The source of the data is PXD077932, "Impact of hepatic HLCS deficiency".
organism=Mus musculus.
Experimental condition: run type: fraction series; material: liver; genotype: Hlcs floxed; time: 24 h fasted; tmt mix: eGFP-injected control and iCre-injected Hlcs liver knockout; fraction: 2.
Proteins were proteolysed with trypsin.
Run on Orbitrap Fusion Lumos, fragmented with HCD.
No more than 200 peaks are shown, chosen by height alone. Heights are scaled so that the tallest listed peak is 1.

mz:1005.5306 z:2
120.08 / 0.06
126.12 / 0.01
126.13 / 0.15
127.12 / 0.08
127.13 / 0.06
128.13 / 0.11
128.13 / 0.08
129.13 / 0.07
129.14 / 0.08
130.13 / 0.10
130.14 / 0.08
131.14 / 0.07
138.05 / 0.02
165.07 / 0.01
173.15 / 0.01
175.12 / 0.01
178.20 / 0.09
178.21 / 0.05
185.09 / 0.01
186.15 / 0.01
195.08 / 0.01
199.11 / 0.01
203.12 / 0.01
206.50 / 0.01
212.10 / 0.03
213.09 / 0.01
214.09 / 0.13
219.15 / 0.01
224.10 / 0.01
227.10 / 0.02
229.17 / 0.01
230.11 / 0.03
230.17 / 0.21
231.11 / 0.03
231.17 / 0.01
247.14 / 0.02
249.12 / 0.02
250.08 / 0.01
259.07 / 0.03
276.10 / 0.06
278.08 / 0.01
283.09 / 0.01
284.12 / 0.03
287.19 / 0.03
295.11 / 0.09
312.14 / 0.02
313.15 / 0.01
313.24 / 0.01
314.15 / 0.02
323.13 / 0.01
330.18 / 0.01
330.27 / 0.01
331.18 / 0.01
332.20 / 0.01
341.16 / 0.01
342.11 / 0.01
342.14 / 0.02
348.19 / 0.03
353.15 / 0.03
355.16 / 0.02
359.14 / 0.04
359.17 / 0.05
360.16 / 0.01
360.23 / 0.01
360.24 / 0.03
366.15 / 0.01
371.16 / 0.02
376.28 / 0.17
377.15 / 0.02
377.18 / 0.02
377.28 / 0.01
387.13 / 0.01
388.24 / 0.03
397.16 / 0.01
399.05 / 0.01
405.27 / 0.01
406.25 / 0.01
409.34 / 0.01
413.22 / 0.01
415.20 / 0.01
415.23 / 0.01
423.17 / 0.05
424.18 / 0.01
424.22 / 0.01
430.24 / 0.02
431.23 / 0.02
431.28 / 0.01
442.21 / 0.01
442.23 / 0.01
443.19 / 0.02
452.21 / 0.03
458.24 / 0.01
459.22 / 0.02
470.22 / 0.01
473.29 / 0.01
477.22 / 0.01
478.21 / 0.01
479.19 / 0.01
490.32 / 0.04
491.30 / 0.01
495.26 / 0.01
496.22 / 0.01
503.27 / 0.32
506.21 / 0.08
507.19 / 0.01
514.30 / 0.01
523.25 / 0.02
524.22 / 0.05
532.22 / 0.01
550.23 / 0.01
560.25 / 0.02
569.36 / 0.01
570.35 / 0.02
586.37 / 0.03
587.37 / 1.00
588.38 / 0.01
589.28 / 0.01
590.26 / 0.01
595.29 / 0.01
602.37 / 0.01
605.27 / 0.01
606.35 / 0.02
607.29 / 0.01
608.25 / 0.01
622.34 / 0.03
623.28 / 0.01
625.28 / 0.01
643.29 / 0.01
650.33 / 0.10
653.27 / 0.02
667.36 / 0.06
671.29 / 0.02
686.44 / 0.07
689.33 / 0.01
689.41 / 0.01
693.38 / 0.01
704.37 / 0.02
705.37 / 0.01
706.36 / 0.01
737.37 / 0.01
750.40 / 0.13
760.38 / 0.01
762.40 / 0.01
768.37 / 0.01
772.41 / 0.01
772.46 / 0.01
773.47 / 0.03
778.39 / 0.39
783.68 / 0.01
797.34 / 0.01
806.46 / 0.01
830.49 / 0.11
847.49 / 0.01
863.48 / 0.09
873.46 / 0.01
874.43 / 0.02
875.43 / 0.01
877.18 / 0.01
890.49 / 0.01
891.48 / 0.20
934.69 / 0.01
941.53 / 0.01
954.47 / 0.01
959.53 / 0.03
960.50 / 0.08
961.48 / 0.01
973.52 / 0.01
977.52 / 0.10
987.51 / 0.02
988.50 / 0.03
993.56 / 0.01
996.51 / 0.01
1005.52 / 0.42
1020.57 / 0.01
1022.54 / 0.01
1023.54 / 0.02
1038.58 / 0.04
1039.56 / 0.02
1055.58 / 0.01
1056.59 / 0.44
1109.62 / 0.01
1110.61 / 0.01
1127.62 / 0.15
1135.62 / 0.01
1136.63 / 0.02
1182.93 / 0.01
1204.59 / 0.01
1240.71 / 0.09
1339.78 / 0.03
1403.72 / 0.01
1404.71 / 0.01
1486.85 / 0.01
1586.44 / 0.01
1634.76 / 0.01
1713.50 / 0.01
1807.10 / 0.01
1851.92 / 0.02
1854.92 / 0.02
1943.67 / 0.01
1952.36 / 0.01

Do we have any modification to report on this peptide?
Yes (oxidation on M2 and a TMT 6/10/11-plex tag on K16).

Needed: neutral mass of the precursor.
Neutral mass: 2009.047 Da; formula: (m/z − 1.00728) × 2.

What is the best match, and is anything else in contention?
1. FM[Oxidation]QTFVLAPEGSVPNK[TMT6plex] (0.99)

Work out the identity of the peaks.
376.28  y1
490.32  y2
587.37  y3
686.44  y4
773.47  y5
830.49  y6
959.53  y7
1056.59  y8
1127.62  y9
1240.71  y10
1339.78  y11
1486.85  y12
295.11  b2
423.17  b3
524.22  b4
671.29  b5
954.47  b8
473.29  y2-NH3
569.36  y3-H2O
570.35  y3-NH3
941.53  y7-H2O
1038.58  y8-H2O
1039.56  y8-NH3
1109.62  y9-H2O
1110.61  y9-NH3
231.11  b2-CH4SO
359.17  b3-CH4SO
506.21  b4-H2O
507.19  b4-NH3
607.29  b5-CH4SO
653.27  b5-H2O
706.36  b6-CH4SO
496.22  a4
643.29  a5
199.11  internal PE-CO
212.10  internal PN
219.15  internal FV-CO
227.10  internal PE
230.11  internal QT
247.14  internal FV
249.12  internal TF
276.10  internal M[Oxidation]Q
284.12  internal PEG
330.18  internal TFV-H2O
348.19  internal TFV
355.16  internal APEG
359.14  internal M[Oxidation]QT-H2O
360.23  internal FVL
371.16  internal PEGS
377.15  internal M[Oxidation]QT
377.18  internal QTF
470.22  internal PEGSV
120.08  F immonium
230.17  tag ion
126.12  reporter
126.13  reporter
127.12  reporter
127.13  reporter
128.13  reporter
128.13  reporter
129.13  reporter
129.14  reporter
130.13  reporter
130.14  reporter
131.14  reporter
231.17  tag ion 13C
377.28  y1 13C
588.38  y3 13C

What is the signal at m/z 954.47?
It is b8 at m/z 954.47: the first 8 residues (FMQTFVLA), charge 1+.

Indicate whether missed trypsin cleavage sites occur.
None were missed.